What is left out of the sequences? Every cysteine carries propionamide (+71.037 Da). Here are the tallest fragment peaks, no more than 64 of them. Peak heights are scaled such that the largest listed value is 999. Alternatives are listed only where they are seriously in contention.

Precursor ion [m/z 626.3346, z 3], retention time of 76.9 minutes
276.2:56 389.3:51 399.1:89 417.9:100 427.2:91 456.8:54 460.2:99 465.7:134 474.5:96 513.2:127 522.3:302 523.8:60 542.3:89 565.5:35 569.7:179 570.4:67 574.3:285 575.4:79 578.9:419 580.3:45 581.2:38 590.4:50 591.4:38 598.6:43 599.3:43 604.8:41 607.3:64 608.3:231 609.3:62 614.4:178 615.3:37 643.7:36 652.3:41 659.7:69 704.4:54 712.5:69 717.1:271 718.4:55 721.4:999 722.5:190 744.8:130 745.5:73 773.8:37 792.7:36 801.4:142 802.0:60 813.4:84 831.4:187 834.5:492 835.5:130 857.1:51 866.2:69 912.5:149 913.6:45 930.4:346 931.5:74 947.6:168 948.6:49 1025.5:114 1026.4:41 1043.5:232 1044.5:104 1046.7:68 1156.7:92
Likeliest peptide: ESDLDSAIVLIFNAIEK - near certain, 99%
PTMs: none
Matched intensity: 78%
Observed mass: 1875.982 Da
Stretches of unproven order: E1-L4, D5-A7, E16-K17
Assignments: y6+ at 721.4 | y7+ at 834.5 | b11++ at 578.9 | b9+ at 930.4 | b10++ at 522.3 | y5+ at 574.3 | y13++ at 717.1 | b10+ at 1043.5 | y6+ 13C at 722.5 | b8+ at 831.4 | b11-H2O++ at 569.7 | y8+ at 947.6 | b9-H2O+ at 912.5 | b15++ at 801.4 | b9++ at 465.7 | y7+ 13C at 835.5 | b14++ at 744.8 | b10-H2O++ at 513.2 | b10-H2O+ at 1025.5 | b10+ 13C at 1044.5 | y7++ at 417.9 | y4+ at 460.2 | y8++ at 474.5 | b11+ at 1156.7 | b4-H2O+ at 427.2 | y5+ 13C at 575.4 | b9+ 13C at 931.5 | y9+ at 1046.7 | y9++ at 523.8 | y2+ at 276.2 | y6-NH3+ at 704.4 | b9-H2O++ at 456.8 | y3+ at 389.3 | y8+ 13C at 948.6 | y10++ at 580.3 | b9-H2O+ 13C at 913.6 | b12++ at 652.3 | b10-H2O+ 13C at 1026.4

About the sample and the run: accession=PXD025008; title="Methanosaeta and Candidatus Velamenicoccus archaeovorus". Sample conditions: run type: fraction series; organism: Methanosaeta and Candidatus Velamenicoccus archaeovorus (enrichment culture); material: cells; medium: methanogenic medium with limonene as carbon source; fraction: gel slice 01. Proteolytic enzyme: trypsin. These are CID spectra acquired on LTQ Orbitrap Velos. Expect fragment mass errors of up to 0.5 m/z.